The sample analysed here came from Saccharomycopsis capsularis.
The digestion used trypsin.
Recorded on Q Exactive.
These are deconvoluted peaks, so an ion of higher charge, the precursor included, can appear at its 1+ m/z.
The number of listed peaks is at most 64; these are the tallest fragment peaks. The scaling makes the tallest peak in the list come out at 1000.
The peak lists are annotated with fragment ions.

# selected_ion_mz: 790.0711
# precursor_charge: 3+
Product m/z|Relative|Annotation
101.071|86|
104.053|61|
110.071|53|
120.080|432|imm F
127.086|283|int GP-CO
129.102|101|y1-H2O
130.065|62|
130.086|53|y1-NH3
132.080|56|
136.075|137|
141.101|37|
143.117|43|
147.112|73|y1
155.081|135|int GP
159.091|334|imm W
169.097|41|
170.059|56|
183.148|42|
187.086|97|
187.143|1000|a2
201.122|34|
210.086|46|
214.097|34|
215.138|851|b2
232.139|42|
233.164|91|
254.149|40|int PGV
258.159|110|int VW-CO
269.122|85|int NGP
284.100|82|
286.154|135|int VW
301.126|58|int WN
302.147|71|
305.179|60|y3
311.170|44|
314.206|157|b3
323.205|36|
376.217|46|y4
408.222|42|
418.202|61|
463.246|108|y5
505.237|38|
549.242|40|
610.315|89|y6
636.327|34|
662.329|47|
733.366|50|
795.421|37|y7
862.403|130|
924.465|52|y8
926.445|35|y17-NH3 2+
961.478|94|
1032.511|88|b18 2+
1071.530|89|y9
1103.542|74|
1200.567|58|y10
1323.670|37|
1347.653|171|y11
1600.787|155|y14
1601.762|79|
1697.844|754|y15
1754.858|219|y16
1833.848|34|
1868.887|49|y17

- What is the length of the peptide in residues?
  Peptide length = 21 residues.

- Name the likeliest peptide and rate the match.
  TIVWNGPPGVFEFEK(cam)FSAGTK - 90%

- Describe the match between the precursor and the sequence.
  Taking 790.0706 as the calculated m/z, the error equals +0.6 ppm.

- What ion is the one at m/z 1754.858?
  What appears at m/z 1754.858 is y16, namely the last 16 residues (GPPGVFEFEKFSAGTK), charge 1+.